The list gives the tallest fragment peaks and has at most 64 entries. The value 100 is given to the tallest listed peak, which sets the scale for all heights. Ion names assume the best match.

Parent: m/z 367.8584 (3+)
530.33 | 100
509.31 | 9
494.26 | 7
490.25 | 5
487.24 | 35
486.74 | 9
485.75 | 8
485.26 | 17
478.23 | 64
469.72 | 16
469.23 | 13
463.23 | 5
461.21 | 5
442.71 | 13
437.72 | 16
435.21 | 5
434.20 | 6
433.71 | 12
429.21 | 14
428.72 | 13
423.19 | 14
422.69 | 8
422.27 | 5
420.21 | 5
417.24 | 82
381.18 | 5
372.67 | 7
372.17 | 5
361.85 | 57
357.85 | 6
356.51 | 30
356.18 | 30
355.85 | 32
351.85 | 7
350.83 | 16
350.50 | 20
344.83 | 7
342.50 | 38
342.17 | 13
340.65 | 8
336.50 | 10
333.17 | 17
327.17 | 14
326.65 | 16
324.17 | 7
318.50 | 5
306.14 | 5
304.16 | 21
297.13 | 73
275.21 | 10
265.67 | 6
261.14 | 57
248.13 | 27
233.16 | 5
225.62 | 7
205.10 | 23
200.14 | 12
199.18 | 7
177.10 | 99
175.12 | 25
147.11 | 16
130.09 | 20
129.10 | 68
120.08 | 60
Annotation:
m/z 147.11: y1
m/z 275.21: y2
m/z 422.27: y3
m/z 509.31: y4
m/z 381.18: y6(2+)
m/z 437.72: y7(2+)
m/z 494.26: y8(2+)
m/z 478.23: b8(2+)
m/z 129.10: y1-H2O
m/z 130.09: y1-NH3
m/z 372.17: y6-H2O(2+)
m/z 372.67: y6-NH3(2+)
m/z 428.72: y7-H2O(2+)
m/z 485.26: y8-H2O(2+)
m/z 485.75: y8-NH3(2+)
m/z 469.23: b8-H2O(2+)
m/z 469.72: b8-NH3(2+)
m/z 200.14: a2
m/z 361.85: p-H2O(3+)
m/z 120.08: imm F
m/z 429.21: y7-H2O(2+) M+1
Candidate peptides:
  NLLVDSFKK + a calcium ion in place of two protons (+37.947 Da) (site open), 90%
Observed mass: 1100.553 Da

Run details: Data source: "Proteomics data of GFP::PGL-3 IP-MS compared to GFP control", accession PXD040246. The material is from Caenorhabditis elegans. The protein sample was treated with trypsin for digestion. For these measurements the instrument was Orbitrap Exploris 480 and fragmentation was done by HCD.